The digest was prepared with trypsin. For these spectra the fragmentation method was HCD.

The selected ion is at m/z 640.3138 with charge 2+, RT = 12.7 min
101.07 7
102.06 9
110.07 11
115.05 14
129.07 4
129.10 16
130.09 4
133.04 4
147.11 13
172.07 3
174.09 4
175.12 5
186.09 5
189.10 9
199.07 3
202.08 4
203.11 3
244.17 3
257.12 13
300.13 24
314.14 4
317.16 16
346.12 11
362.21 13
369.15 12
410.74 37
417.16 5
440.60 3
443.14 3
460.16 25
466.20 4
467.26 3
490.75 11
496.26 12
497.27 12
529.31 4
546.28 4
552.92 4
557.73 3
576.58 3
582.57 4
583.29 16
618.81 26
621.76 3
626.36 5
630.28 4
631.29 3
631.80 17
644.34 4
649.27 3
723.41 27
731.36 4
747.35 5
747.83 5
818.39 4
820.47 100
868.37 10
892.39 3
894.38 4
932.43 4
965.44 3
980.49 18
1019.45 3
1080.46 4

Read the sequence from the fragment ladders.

The precursor, m/z 640.3138 with charge state 2+, has neutral mass 1278.613 Da.

Beginning at water plus a proton (19.018), read the y ions from the C-terminus:
y1 147.11: +128.09 = K
y(n) 529.31: +382.20 = an open gap
y(n) 626.36: +97.05 = P
y(n) 723.41: +97.05 = P
y(n) 820.47: +97.06 = P
y(n) 980.49: +160.02 = C(+57.02)
MH+ - last y ion: 299.13 = an open gap

The b ions, taken from the N-terminus, build up from a proton (1.007):
b(n) 115.05: +114.04 = perhaps N, or G + G
b(n) 172.07: +57.02 = G
b(n) 300.13: +128.06 = Q
b(n) 460.16: +160.03 = C(+57.02)

From these steps alone: (114.04 Da)GQC(cam)PPP(382.20 Da)K.

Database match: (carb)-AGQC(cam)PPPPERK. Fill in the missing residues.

(carb)-A accounts for the 114.04 gap (calc. 114.043).
PER accounts for the 382.20 gap (calc. 382.196).
The whole peptide comes to 1278.614 Da, against 1278.613 measured.

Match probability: 0.99
Marked peaks: 101.07 (Q immonium) | 102.06 (E immonium) | 115.05 (b1) | 129.10 (y1-H2O) | 130.09 (y1-NH3) | 133.04 (C(cam) immonium) | 147.11 (y1) | 172.07 (b2) | 186.09 (GQ internal) | 300.13 (b3) | 346.12 (GQC(cam) internal) | 362.21 (y6 2+) | 410.74 (y7 2+) | 443.14 (b4-NH3) | 460.16 (b4) | 490.75 (y8 2+) | 529.31 (y4) | 583.29 (y10 2+) | 626.36 (y5) | 631.80 (parent-NH3 2+) | 723.41 (y6) | 820.47 (y7) | 980.49 (y8)